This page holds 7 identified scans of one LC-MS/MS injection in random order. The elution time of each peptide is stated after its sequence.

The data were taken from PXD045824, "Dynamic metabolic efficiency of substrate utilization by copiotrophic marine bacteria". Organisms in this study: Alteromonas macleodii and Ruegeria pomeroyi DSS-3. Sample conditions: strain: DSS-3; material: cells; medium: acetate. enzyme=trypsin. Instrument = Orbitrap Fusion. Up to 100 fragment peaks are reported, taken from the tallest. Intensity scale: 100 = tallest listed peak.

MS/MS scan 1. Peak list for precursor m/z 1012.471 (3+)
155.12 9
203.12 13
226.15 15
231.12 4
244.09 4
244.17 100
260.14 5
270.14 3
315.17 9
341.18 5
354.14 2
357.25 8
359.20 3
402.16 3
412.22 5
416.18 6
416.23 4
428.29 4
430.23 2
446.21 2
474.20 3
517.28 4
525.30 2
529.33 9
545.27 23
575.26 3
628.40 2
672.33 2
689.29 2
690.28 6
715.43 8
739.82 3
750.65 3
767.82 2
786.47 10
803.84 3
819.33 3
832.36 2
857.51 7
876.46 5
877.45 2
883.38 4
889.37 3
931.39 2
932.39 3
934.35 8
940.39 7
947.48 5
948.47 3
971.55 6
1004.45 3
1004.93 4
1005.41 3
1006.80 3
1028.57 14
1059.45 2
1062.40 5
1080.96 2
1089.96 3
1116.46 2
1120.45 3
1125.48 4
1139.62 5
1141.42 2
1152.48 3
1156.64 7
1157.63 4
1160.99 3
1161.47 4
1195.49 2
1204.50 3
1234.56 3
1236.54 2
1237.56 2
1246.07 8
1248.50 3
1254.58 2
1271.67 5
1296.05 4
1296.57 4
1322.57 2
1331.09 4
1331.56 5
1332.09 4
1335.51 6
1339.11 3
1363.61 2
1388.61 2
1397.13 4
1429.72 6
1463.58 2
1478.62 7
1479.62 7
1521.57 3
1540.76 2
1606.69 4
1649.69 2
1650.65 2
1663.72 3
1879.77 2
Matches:
1. VMKGEPPHAGDDEDQGTDQGNAASVTAIPK (prob. 99%)
Annotated peaks:
* 203.12 = a2
* 226.15 = y2-H2O
* 231.12 = b2
* 244.09 = internal DQ
* 244.17 = y2
* 260.14 = internal MK
* 315.17 = internal KGE
* 357.25 = y3
* 402.16 = internal DQGT
* 412.22 = internal KGEP
* 416.23 = b4
* 428.29 = y4
* 446.21 = internal MKGE
* 517.28 = a5
* 529.33 = y5
* 545.27 = b5
* 575.26 = internal PPHAGD
* 628.40 = y6
* 715.43 = y7
* 739.82 = b14 2+
* 786.47 = y8
* 803.84 = b15 2+
* 832.36 = b16 2+
* 857.51 = y9
* 931.39 = b18-H2O 2+
* 940.39 = b18 2+
* 947.48 = b9
* 971.55 = y10
* 1006.80 = prec-NH3 3+
* 1028.57 = y11
* 1080.96 = b21-H2O 2+
* 1089.96 = b21 2+
* 1116.46 = b22-H2O 2+
* 1125.48 = b22 2+
* 1139.62 = y12-NH3
* 1152.48 = b23-NH3 2+
* 1156.64 = y12
* 1160.99 = b23 2+
* 1195.49 = b24-H2O 2+
* 1204.50 = b24 2+
* 1234.56 = b12
* 1237.56 = y25-NH3 2+
* 1246.07 = y25 2+
* 1271.67 = y13
* 1296.05 = b26-NH3 2+
* 1331.09 = b27-H2O 2+
* 1331.56 = b27-NH3 2+
* 1339.11 = y27 2+
* 1363.61 = b13
* 1429.72 = y15
* 1478.62 = b14
* 1479.62 = b14 isotope
* 1540.76 = y16-NH3
* 1606.69 = b15
* 1663.72 = b16
* 1879.77 = b18
Recorded at 59.0 min

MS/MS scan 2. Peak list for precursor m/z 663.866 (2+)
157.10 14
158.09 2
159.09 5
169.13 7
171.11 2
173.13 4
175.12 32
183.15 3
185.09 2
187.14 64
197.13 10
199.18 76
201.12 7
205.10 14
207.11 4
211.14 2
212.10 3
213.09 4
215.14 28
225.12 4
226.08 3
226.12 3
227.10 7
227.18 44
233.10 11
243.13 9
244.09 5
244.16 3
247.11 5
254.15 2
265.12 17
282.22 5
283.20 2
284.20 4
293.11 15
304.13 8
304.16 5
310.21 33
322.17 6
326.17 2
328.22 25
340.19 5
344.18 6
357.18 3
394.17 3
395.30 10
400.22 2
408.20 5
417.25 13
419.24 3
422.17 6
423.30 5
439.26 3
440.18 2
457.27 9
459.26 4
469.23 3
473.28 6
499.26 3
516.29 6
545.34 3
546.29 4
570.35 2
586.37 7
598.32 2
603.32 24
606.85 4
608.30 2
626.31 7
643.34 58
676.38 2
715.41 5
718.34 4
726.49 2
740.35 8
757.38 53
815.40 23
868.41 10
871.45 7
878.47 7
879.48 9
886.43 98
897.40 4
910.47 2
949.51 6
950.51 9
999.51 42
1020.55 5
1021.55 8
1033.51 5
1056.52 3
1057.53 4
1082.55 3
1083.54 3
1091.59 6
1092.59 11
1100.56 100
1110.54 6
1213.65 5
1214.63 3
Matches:
1. LLTIENPELER (prob. 99%)
Annotated peaks:
* 158.09 = y1-NH3
* 175.12 = y1
* 187.14 = internal LT-CO
* 197.13 = internal LT-H2O
* 199.18 = a2
* 212.10 = internal NP
* 215.14 = internal LT
* 225.12 = internal IE-H2O
* 226.08 = internal EN-H2O
* 227.10 = internal PE
* 227.18 = b2
* 243.13 = internal IE
* 244.09 = internal EN
* 304.16 = y2
* 310.21 = b3-H2O
* 322.17 = y5 2+
* 326.17 = internal TIE-H2O
* 328.22 = b3
* 340.19 = internal PEL
* 344.18 = internal TIE
* 357.18 = internal IEN
* 400.22 = y3-NH3
* 417.25 = y3
* 423.30 = b4-H2O
* 469.23 = internal PELE
* 546.29 = y4
* 570.35 = b5
* 598.32 = y10-H2O 2+
* 626.31 = y5-NH3
* 643.34 = y5
* 740.35 = y6-NH3
* 757.38 = y6
* 868.41 = y7-H2O
* 886.43 = y7
* 999.51 = y8
* 1082.55 = y9-H2O
* 1083.54 = y9-NH3
* 1100.56 = y9
* 1213.65 = y10
Likely co-fragmented peptide: EYFAPDSPPFR, charge 2, m/z 663.31; its peaks: b2 293.11, y3 419.24, b3 440.18, y4 516.29, y5 603.32, y7 815.40, y9 1033.51
Recorded at 85.9 min

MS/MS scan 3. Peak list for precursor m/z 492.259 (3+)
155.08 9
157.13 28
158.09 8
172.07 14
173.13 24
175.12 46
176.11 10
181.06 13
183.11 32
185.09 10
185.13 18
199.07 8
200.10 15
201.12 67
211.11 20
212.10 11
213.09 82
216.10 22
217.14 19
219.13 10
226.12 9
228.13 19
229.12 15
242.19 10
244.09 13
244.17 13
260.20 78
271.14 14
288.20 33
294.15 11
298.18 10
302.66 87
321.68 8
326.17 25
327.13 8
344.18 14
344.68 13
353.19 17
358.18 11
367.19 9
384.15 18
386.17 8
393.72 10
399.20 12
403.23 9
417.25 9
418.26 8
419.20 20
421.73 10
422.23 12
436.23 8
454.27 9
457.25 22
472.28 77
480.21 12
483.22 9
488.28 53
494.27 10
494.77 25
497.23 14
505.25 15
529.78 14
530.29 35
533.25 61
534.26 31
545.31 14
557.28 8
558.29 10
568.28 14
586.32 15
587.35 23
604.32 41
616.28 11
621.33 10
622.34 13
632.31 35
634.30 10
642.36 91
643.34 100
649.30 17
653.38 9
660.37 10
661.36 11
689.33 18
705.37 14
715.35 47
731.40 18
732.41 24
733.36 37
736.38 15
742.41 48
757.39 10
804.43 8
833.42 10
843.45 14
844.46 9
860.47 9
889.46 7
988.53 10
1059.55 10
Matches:
1. FDRNVTVGNPDIK (prob. 99%)
Annotated peaks:
* 242.19 = y2-H2O
* 260.20 = y2
* 271.14 = internal VGN
* 326.17 = internal PDI
* 327.13 = internal NPD
* 358.18 = b6-H2O 2+
* 384.15 = internal GNPD
* 419.20 = b3
* 422.23 = y8 2+
* 436.23 = b8-H2O 2+
* 454.27 = y4-H2O
* 472.28 = y4
* 505.25 = a4
* 533.25 = b4
* 586.32 = y5
* 604.32 = a5
* 632.31 = b5
* 643.34 = y6
* 705.37 = a6
* 715.35 = b6-H2O
* 733.36 = b6
* 742.41 = y7
* 843.45 = y8
* 889.46 = b8
Recorded at 58.7 min

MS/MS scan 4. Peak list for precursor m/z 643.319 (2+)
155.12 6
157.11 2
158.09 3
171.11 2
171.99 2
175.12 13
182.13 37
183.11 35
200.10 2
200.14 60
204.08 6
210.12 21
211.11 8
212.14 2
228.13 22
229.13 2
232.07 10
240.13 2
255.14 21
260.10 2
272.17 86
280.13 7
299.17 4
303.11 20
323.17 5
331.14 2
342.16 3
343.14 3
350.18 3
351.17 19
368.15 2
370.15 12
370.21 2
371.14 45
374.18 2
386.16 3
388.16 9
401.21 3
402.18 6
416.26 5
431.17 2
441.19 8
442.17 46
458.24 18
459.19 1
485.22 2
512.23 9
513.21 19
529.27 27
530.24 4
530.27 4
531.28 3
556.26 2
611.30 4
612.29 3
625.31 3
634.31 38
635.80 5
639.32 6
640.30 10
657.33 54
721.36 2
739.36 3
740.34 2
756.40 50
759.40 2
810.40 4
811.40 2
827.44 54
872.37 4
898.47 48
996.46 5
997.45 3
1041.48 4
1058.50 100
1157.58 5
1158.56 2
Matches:
1. QVC[+57.0215]AAVQAGEPR (prob. 99%)
Annotated peaks:
* 157.11 = y1-H2O
* 158.09 = y1-NH3
* 171.11 = internal AV
* 175.12 = y1
* 200.10 = internal QA
* 200.14 = a2
* 204.08 = internal C[+57.0215]A-CO
* 210.12 = b2-H2O
* 211.11 = b2-NH3
* 228.13 = b2
* 232.07 = internal C[+57.0215]A
* 255.14 = y2-NH3
* 260.10 = internal VC[+57.0215]
* 272.17 = y2
* 299.17 = internal AVQ
* 303.11 = internal C[+57.0215]AA
* 331.14 = internal VC[+57.0215]A
* 370.15 = b3-H2O
* 370.21 = internal AAVQ
* 371.14 = b3-NH3
* 386.16 = internal QAGE
* 388.16 = b3
* 401.21 = y3
* 402.18 = internal VC[+57.0215]AA
* 441.19 = b4-H2O
* 442.17 = b4-NH3
* 458.24 = y4
* 512.23 = b5-H2O
* 513.21 = b5-NH3
* 529.27 = y5
* 611.30 = b6-H2O
* 612.29 = b6-NH3
* 634.31 = prec-H2O 2+
* 639.32 = y6-H2O
* 640.30 = y6-NH3
* 657.33 = y6
* 739.36 = b7-H2O
* 740.34 = b7-NH3
* 756.40 = y7
* 827.44 = y8
* 898.47 = y9
* 996.46 = b10-H2O
* 997.45 = b10-NH3
* 1041.48 = y10-NH3
* 1058.50 = y10
* 1157.58 = y11
Likely co-fragmented peptide: RQEDLDDGIAR, charge 2, m/z 644.32; its peaks: y4 416.26, y5 531.28, y7 759.40, b7 872.37
Recorded at 46.3 min

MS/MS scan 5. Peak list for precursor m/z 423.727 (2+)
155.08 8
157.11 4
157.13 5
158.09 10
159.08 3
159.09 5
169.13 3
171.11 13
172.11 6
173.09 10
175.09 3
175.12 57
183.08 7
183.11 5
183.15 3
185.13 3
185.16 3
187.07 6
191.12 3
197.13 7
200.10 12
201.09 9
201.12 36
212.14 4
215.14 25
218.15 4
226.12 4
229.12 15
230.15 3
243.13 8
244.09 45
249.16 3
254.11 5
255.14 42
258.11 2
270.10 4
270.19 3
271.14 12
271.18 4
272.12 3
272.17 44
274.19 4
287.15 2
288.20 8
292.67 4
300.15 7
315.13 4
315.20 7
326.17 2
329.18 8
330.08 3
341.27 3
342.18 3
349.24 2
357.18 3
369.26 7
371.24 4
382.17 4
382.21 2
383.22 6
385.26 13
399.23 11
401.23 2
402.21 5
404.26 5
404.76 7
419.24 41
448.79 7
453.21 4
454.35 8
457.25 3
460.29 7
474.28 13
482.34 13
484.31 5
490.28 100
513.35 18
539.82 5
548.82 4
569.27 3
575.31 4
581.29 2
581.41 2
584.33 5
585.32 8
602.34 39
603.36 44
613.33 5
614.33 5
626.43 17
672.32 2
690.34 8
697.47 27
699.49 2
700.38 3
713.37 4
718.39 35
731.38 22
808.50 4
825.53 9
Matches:
1. GADLAFPR (prob. 99%)
Annotated peaks:
* 157.11 = y1-H2O
* 157.13 = internal LA-CO
* 158.09 = y1-NH3
* 159.08 = internal AD-CO
* 175.12 = y1
* 185.13 = internal LA
* 187.07 = internal AD
* 201.12 = internal DL-CO
* 229.12 = internal DL
* 244.09 = b3
* 255.14 = y2-NH3
* 272.17 = y2
* 329.18 = a4
* 357.18 = b4
* 401.23 = y3-H2O
* 402.21 = y3-NH3
* 419.24 = y3
* 490.28 = y4
* 603.36 = y5
* 700.38 = y6-H2O
* 718.39 = y6
Likely co-fragmented peptide: AVEAAQALKLPR, charge 3, m/z 422.92; its peaks: b2 171.11, b3 300.15, y3 385.26, y4 513.35, y5 626.43, y6 697.47, y7 825.53
Recorded at 68.4 min

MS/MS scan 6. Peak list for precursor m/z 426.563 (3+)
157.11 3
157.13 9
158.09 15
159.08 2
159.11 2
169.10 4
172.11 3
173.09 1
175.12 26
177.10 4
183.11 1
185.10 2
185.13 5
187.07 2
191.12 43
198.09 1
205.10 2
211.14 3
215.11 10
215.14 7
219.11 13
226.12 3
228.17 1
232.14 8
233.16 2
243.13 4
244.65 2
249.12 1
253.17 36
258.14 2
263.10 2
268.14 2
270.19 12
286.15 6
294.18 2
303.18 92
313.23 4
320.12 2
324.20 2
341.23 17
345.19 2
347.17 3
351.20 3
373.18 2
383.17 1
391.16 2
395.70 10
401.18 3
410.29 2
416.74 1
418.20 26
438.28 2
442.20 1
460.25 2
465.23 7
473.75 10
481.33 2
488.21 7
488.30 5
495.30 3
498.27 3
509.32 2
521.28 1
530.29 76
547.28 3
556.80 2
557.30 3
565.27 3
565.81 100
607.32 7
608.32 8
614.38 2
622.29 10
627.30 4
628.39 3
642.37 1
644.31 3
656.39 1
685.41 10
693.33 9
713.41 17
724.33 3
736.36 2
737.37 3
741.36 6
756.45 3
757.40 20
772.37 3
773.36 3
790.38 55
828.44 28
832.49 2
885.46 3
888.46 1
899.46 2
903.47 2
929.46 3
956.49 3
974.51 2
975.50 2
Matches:
1. FALRPAGFDAGR (prob. 99%)
Annotated peaks:
* 157.11 = y1-H2O
* 157.13 = internal AL-CO
* 158.09 = y1-NH3
* 159.08 = internal DA-CO
* 169.10 = internal PA
* 175.12 = y1
* 177.10 = internal GF-CO
* 185.13 = internal AL
* 187.07 = internal DA
* 191.12 = a2
* 205.10 = internal GF
* 215.11 = y2-NH3
* 219.11 = b2
* 226.12 = internal PAG
* 232.14 = y2
* 244.65 = b4 2+
* 263.10 = internal FD
* 270.19 = internal LR
* 286.15 = y3-NH3
* 303.18 = y3
* 320.12 = internal GFD
* 341.23 = internal ALR
* 347.17 = y7 2+
* 373.18 = internal PAGF
* 391.16 = internal AGFD
* 395.70 = y8 2+
* 401.18 = y4-NH3
* 418.20 = y4
* 438.28 = internal ALRP
* 465.23 = y9-NH3 2+
* 473.75 = y9 2+
* 488.21 = internal PAGFD
* 488.30 = b4
* 521.28 = y10-H2O 2+
* 530.29 = y10 2+
* 556.80 = y11-H2O 2+
* 557.30 = y11-H2O 2+ isotope
* 565.27 = y5
* 565.81 = y11 2+
* 622.29 = y6
* 628.39 = a6
* 656.39 = b6
* 685.41 = a7
* 693.33 = y7
* 713.41 = b7
* 772.37 = y8-H2O
* 773.36 = y8-NH3
* 790.38 = y8
* 929.46 = y9-NH3
* 975.50 = b9
Recorded at 74.1 min

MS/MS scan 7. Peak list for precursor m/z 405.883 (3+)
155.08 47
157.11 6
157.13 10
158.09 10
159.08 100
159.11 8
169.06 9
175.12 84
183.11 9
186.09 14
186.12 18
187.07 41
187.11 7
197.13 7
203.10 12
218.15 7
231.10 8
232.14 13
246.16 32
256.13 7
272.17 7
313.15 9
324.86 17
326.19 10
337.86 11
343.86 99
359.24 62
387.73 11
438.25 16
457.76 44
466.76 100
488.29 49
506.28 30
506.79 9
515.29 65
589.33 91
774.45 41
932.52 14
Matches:
1. GEPGTGKTELAR (prob. 99%)
Annotated peaks:
* 155.08 = internal PG
* 157.11 = y1-H2O
* 158.09 = y1-NH3
* 159.08 = a2
* 169.06 = b2-H2O
* 175.12 = y1
* 186.12 = internal GK
* 187.07 = b2
* 203.10 = internal TE-CO
* 231.10 = internal TE
* 246.16 = y2
* 256.13 = a3
* 313.15 = internal PGTG
* 343.86 = y10 3+
* 359.24 = y3
* 387.73 = y7 2+
* 438.25 = y8 2+
* 457.76 = y9-H2O 2+
* 466.76 = y9 2+
* 488.29 = y4
* 506.28 = y10-H2O 2+
* 515.29 = y10 2+
* 589.33 = y5
* 774.45 = y7
* 932.52 = y9
Recorded at 35.0 min